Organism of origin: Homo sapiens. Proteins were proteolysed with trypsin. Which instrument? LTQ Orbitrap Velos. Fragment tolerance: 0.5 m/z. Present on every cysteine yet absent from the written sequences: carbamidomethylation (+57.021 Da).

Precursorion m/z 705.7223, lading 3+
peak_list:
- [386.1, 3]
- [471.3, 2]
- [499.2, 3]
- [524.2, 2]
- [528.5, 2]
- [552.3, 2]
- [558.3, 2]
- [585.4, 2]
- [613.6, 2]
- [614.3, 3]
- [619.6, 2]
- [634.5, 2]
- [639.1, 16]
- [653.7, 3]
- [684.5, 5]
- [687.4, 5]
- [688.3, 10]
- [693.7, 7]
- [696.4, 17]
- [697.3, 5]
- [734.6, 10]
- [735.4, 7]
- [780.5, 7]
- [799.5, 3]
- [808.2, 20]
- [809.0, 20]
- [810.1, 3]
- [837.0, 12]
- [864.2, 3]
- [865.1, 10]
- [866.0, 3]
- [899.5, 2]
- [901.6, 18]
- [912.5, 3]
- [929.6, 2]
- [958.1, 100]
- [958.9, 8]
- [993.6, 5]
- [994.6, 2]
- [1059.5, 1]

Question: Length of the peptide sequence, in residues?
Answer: 18 residues long.

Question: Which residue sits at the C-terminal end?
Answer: R, that is, arginine.

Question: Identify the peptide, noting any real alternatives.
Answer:
1. TVLELQYVLDK[Label:2H(4)]LGDDEVR[Label:13C(6)] [very high, 99%]

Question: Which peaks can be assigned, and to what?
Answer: 524.2 y(4) | 585.4 y(10)^2 | 639.1 y(5) or y(16)^3 | 653.7 b(11)^2 | 684.5 b(6) | 696.4 y(6) | 697.3 y(6) isotope | 780.5 y(13)^2 | 837.0 y(14)^2 | 901.6 y(15)^2 | 958.1 y(16)^2 | 1059.5 b(9)

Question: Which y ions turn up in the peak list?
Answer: y4, y6, y10, y13, y14, y15 and y16.

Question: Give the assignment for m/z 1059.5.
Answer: At m/z 1059.5 the ion is b(9), which denotes the first 9 residues (TVLELQYVL), charge 1+.

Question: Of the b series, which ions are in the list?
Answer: b6, b9 and b11.

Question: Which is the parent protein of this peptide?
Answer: Caprin-1 (CAPRIN1, Q14444), residues 148 to 165.